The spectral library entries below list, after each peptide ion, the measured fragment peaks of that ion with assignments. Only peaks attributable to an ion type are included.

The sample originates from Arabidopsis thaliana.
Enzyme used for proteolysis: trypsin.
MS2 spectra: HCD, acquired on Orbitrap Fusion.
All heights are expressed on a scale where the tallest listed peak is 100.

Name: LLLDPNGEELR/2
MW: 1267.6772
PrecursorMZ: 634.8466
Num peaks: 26
175.1186 4 y1
199.1802 46 a2
201.1228 2 int LD-CO
212.1026 2 int PN
227.1752 36 b2
229.1177 2 int LD
288.2029 5 y2
340.2596 2 b3
342.2021 5 int LLD
398.1682 1 int PNGE
399.1924 3 y7-NH3++
407.7062 19 y7++
417.2451 3 y3
455.2862 3 b4
465.2188 2 y8++
546.2918 1 y4
603.3090 5 y5
700.3197 1 y6-NH3
717.3507 6 y6
796.3912 2 y7-H2O
797.3767 4 y7-NH3
814.4034 100 y7
912.4031 2 y8-NH3
929.4300 23 y8
1042.5139 25 y9
1155.5986 2 y10
Reliability: 99%

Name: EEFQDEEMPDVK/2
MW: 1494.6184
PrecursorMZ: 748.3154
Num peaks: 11
120.0799 75 immonium F
231.0965 25 a2
241.0810 23 b2-H2O
246.1802 49 y2
259.0916 40 b2
458.2598 100 y4
589.3013 24 y5
718.3422 24 y6
847.3831 24 y7
962.4111 58 y8
1073.4452 23 y9-NH3
Reliability: 99%

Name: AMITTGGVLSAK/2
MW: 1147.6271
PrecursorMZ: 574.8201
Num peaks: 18
86.0963 29 immonium L/I
129.1022 9 y1-H2O
147.1130 6 y1
175.0898 60 a2
187.1440 8 int IT-CO
203.0849 65 b2
215.1390 14 int IT
217.1354 12 int MI-CO
218.1499 5 y2
245.1302 5 int MI
305.1818 20 y3
316.1683 9 b3
417.2175 6 b4
418.2659 14 y4
631.3771 37 y7
732.4233 57 y8
833.4707 100 y9
946.5527 39 y10
Reliability: 99%